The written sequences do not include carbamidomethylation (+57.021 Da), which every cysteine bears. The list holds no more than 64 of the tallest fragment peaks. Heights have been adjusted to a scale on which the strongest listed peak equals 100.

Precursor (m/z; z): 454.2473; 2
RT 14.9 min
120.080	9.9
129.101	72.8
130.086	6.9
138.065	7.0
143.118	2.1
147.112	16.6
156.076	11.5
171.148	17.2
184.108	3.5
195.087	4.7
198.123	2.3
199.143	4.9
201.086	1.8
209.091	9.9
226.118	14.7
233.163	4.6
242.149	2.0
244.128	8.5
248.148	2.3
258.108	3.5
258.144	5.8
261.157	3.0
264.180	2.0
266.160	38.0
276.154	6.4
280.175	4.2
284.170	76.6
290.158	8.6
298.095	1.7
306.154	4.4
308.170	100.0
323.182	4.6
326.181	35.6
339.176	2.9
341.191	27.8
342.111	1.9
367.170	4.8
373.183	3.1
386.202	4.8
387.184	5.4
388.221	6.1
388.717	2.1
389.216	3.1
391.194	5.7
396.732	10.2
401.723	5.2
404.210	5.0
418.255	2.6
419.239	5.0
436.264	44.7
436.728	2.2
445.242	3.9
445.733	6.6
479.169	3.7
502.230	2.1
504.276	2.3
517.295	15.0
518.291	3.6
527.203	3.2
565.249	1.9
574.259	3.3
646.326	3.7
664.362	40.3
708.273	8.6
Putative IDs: {"DKFLQEK": "almost certain"}
Calculated mass: 906.4811 Da
Share of listed intensity explained: 34%
Bond coverage: 6 of 6
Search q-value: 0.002
Organism: Caenorhabditis elegans
Neutral mass: 906.480 Da
Order taken from the database: none
Matched peaks:
129.10  y1-H2O
664.36  y5
147.11  y1
517.30  y4
226.12  b2-H2O
396.73  y6²⁺
120.08  F immonium
244.13  b2
130.09  y1-NH3
445.73  prec-NH3²⁺
276.15  y2
388.22  y6-NH3²⁺
258.14  y2-H2O
391.19  b3
387.18  y3-NH3
404.21  y3
386.20  y3-H2O
445.24  prec-H2O²⁺
373.18  b3-H2O
389.22  internal FLQ
504.28  b4

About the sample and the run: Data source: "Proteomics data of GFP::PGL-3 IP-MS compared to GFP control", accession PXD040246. Organism(s): Caenorhabditis elegans. The sample: material: embryos; treatment: heat stress (26 °C); extract: GFP-Trap immunoprecipitation. For digestion, trypsin was used. Instrument used: Orbitrap Exploris 480. Fragmentation used: HCD.